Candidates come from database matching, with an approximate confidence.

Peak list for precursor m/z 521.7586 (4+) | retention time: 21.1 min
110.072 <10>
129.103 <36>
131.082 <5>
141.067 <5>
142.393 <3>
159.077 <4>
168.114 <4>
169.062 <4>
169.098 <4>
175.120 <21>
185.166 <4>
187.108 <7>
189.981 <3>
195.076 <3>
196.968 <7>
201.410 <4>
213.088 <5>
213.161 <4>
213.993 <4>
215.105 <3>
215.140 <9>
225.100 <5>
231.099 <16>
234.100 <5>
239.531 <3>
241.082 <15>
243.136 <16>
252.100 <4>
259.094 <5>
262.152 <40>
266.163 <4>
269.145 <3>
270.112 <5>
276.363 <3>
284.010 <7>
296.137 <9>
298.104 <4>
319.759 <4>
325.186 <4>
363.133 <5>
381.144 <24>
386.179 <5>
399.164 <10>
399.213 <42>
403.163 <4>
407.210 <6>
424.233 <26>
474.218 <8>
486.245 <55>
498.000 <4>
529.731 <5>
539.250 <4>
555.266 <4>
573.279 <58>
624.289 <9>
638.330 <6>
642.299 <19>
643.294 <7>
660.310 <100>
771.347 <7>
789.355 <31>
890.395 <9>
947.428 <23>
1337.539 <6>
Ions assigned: y1 +R = 175.120, y2 +S = 262.152, y3 +H = 399.213, y4 +S = 486.245, y5 +S = 573.279, y6 +S = 660.310, y7 +E = 789.355, y8 +T = 890.395, y9 +G = 947.428, y9++ = 474.218, b4 = 424.233, y5-H2O = 555.266, y6-H2O = 642.299, y7-H2O = 771.347, y7-H2O++ = 386.179, y10-H2O++ = 529.731, b2-H2O = 168.114, b2-NH3 = 169.098, b4-NH3 = 407.210, internal GT-CO = 131.082, internal GT-H2O = 141.067, internal GT = 159.077, internal VL-CO = 185.166, internal DV-CO = 187.108, internal TE-H2O = 213.088, internal VL = 213.161, internal DV = 215.105, internal LE-CO = 215.140, internal SH = 225.100, internal TE = 231.099, internal EE-H2O = 241.082, internal LE = 243.136, internal EE = 259.094, internal HK = 266.163, internal GTH = 296.137, internal SSSH = 399.164, H immonium = 110.072
Likeliest peptide: KGTHKDVLEEGTESSSHSR
Est. probability: 99%
Close rivals: none in contention
Modified residues: none
Molecular formula: C84H138N28O34
Theoretical neutral mass: 2082.9930 Da
Mass error: +5.9 ppm
Explained intensity: 77%
Bond coverage: 10 of 18
From protein: Dickkopf-like protein 1 (DKKL1, Q9UK85)
Location: 206-224
Species: Homo sapiens
Measured neutral mass: 2083.005 Da
Order not shown by the fragments: K1-H4, K5-E10

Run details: The sample comes from Homo sapiens. Cleaved with trypsin. Tandem mass spectra were obtained by HCD.